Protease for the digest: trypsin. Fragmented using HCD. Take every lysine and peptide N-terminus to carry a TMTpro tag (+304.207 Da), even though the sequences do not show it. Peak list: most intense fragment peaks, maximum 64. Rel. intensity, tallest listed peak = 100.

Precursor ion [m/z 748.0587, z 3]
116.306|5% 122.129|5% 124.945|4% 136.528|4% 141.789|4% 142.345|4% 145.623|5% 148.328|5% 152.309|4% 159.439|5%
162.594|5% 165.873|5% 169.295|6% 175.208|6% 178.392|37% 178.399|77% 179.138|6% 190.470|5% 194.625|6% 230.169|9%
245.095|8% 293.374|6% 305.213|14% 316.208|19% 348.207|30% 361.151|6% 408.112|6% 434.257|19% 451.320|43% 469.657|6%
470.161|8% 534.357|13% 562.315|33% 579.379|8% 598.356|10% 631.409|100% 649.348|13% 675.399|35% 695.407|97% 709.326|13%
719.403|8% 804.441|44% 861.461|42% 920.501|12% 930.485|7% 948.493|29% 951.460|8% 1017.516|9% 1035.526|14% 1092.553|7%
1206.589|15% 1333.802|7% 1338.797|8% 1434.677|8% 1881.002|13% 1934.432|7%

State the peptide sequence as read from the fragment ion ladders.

At charge 3+, a precursor m/z of 748.0587 gives a neutral mass of 2241.154 Da.

y series from the C-terminal end, starting value H2O + H+ (19.018):
y1 451.320: +432.302 = K(+304.21)
y2 598.356: +147.036 = M(+15.99)
y3 695.407: +97.051 = P
Step from the final y ion to the whole peptide (MH+): 1546.75 = a gap, left open

We read the b series from the N-terminus, starting from a proton (1.007):
b1 434.257: +433.250 = E with the terminal +304.21
b2 562.315: +128.058 = Q
b3 675.399: +113.084 = L/I
b4 804.441: +129.042 = E
b5 861.461: +57.020 = G
b6 948.493: +87.032 = S
b7 1035.526: +87.033 = S
b8 1092.553: +57.027 = G
b9 1206.589: +114.036 = N
b11 1434.677: +228.088 = possibly M + P, or N + N (order not shown)

Joining the ladders at b 1434.677 and y 695.407: 113.08 = L/I

These steps get as far as EQLEGSSGN[228.088]LPM[+15.9949]K, leaving the gaps open. Read L as L or I.

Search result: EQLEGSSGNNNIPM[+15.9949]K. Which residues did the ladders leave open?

- NN: calculated 228.086, observed 228.088
Peptide mass: 2241.156 Da (calculated).

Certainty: high
Marked peaks: 245.095 (internal-PM[+15.9949]); 305.213 (whole tag); 316.208 (y3-CH4SO++); 348.207 (y3++); 434.257 (b1); 451.320 (y1); 534.357 (y2-CH4SO); 562.315 (b2); 598.356 (y2); 631.409 (y3-CH4SO); 675.399 (b3); 695.407 (y3); 804.441 (b4); 861.461 (b5); 920.501 (a6); 930.485 (b6-H2O); 948.493 (b6); 1017.516 (b7-H2O); 1035.526 (b7); 1092.553 (b8); 1206.589 (b9); 1434.677 (b11)